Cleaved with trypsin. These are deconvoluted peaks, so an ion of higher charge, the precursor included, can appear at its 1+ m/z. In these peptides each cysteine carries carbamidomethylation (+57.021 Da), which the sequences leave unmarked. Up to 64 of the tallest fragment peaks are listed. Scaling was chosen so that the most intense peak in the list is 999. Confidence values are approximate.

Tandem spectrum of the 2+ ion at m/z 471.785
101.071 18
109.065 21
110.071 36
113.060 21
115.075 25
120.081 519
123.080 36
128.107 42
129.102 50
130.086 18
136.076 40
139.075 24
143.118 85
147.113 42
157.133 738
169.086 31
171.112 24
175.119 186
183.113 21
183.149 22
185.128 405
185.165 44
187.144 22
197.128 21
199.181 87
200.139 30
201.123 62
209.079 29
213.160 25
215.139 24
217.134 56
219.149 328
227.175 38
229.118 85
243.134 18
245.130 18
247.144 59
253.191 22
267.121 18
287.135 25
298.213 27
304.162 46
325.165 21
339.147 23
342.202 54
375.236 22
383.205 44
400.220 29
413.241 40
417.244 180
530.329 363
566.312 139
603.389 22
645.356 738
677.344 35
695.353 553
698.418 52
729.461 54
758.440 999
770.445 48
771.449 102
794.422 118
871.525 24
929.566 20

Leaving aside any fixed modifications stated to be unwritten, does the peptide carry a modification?
No, none to report.

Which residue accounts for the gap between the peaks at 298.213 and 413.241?
The spacing of 115.028 matches aspartate (D), whose residue mass is 115.027.

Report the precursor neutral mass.
Subtract 1.00728 from the m/z and multiply the result by 2: 941.555 Da.

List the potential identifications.
1. ALLDIIER (confidence 99%)

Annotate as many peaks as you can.
758.440 -> y6, 157.133 -> a2, 645.356 -> y5, 185.128 -> b2, 530.329 -> y4, 175.119 -> y1, 417.244 -> y3, 199.181 -> internal LL-CO, 229.118 -> internal LD, 201.123 -> internal LD-CO, 342.202 -> internal LLD, 304.162 -> y2, 413.241 -> b4, 227.175 -> internal LL, 400.220 -> y3-NH3, 298.213 -> b3, 287.135 -> y2-NH3, 871.525 -> y7, 215.139 -> internal IE-CO, 243.134 -> internal IE